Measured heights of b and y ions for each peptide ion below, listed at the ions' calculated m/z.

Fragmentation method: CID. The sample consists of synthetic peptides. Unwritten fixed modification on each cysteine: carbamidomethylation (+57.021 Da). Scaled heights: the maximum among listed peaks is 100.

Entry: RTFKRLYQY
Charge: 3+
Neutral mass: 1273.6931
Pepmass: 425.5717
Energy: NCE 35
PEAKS
[129.582, 1] <b2^2>; [203.116, 1] <b3^2>; [267.163, 1] <b4^2>; [345.214, 7] <b5^2>; [371.698, 13] <y5^2>; [401.756, 44] <b6^2>; [405.224, 89] <b3>; [435.745, 5] <y6^2>
[473.203, 4] <y3>; [483.288, 98] <b7^2>; [509.279, 1] <y7^2>; [533.319, 12] <b4>; [547.317, 100] <b8^2>; [559.803, 1] <y8^2>; [586.287, 1] <y4>; [689.421, 1] <b5>
[742.388, 1] <y5>; [802.505, 1] <b6>; [870.483, 1] <y6>; [965.568, 1] <b7>; [1017.552, 1] <y7>; [1093.626, 1] <b8>; [1118.599, 1] <y8>

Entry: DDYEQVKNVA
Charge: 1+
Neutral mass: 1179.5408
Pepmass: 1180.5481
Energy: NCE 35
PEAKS
[394.124, 2] <b3>; [431.261, 7] <y4>; [523.167, 6] <b4>; [530.330, 4] <y5>; [651.226, 12] <b5>; [658.388, 2] <y6>; [750.294, 39] <b6>; [787.431, 1] <y7>
[878.389, 4] <b7>; [950.494, 17] <y8>; [992.432, 29] <b8>; [1065.521, 8] <y9>; [1091.500, 100] <b9>

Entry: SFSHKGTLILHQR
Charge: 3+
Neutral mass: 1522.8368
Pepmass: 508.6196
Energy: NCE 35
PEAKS
[152.092, 1] <y2^2>; [175.119, 9] <y1>; [220.622, 9] <y3^2>; [230.103, 1] <b4^2>; [235.108, 11] <b2>; [277.164, 12] <y4^2>; [294.150, 3] <b5^2>; [303.178, 16] <y2>
[322.140, 3] <b3>; [333.706, 7] <y5^2>; [373.185, 3] <b7^2>; [390.248, 5] <y6^2>; [429.727, 15] <b8^2>; [440.236, 56] <y3>; [459.199, 6] <b4>; [469.283, 15] <y8^2>
[486.269, 46] <b9^2>; [533.330, 23] <y9^2>; [542.811, 14] <b10^2>; [553.320, 55] <y4>; [587.294, 6] <b5>; [601.859, 15] <y10^2>; [611.341, 15] <b11^2>; [644.315, 5] <b6>
[645.375, 100] <y11^2>; [666.405, 17] <y5>; [675.370, 8] <b12^2>; [718.910, 3] <y12^2>; [745.363, 4] <b7>; [779.489, 3] <y6>; [858.447, 9] <b8>; [880.536, 1] <y7>
[937.558, 5] <y8>; [971.531, 8] <b9>; [1065.653, 1] <y9>; [1084.615, 2] <b10>

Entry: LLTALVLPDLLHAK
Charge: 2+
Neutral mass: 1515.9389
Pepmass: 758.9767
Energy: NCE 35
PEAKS
[218.150, 1] <y2>; [227.175, 1] <b2>; [328.223, 2] <b3>; [355.209, 4] <y3>; [397.232, 2] <y7^2>; [399.260, 6] <b4>; [453.774, 2] <y8^2>; [468.293, 3] <y4>
[503.308, 1] <y9^2>; [512.344, 11] <b5>; [559.850, 2] <y10^2>; [581.377, 6] <y5>; [595.369, 3] <y11^2>; [611.413, 27] <b6>; [645.893, 13] <y12^2>; [650.405, 1] <b12^2>
[696.404, 6] <y6>; [702.435, 1] <y13^2>; [724.497, 21] <b7>; [793.457, 100] <y7>; [821.549, 1] <b8>; [906.541, 67] <y8>; [936.576, 1] <b9>; [1005.609, 48] <y9>
[1049.661, 2] <b10>; [1118.693, 12] <y10>; [1162.745, 2] <b11>; [1189.730, 3] <y11>; [1290.778, 2] <y12>; [1299.803, 2] <b12>; [1370.841, 2] <b13>